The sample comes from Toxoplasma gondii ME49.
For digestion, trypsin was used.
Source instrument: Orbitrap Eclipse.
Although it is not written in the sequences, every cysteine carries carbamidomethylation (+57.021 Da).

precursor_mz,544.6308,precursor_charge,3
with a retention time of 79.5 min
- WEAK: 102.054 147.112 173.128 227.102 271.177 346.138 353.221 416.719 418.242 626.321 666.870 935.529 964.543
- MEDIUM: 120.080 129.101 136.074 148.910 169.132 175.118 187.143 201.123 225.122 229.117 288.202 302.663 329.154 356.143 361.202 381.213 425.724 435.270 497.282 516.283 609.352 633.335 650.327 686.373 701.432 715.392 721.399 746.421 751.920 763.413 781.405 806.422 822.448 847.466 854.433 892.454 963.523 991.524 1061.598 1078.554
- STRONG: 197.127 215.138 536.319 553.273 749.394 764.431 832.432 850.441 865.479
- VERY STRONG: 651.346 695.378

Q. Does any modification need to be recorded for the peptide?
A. No modification to report.

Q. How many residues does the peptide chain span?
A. The peptide is 14 residues long.

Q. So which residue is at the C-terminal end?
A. R = arginine.

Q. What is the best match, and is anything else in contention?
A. {"ELGDRPVTLDTFLR": "99%"}

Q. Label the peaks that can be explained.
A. [(695.378, "y12^2"), (651.346, "y5"), (536.319, "y4"), (215.138, "a2"), (850.441, "b8-18"), (197.127, "int PV"), (749.394, "b7-18"), (764.431, "y6"), (553.273, "b5-18"), (865.479, "y7"), (175.118, "y1"), (435.270, "y3"), (120.080, "immonium F"), (225.122, "b2-18"), (751.920, "y13^2"), (609.352, "y10^2"), (169.132, "int PV-28"), (633.335, "y5-18"), (425.724, "b8-18^2"), (288.202, "y2"), (686.373, "y12-18^2"), (1061.598, "y9"), (201.123, "int VT"), (650.327, "b6-18"), (1078.554, "b10-18"), (229.117, "int LD"), (329.154, "int GDR"), (746.421, "y6-18"), (963.523, "b9-18"), (847.466, "y7-18"), (173.128, "int VT-28"), (666.870, "y11^2"), (102.054, "a1"), (964.543, "y8"), (418.242, "y3-17"), (271.177, "y2-17")]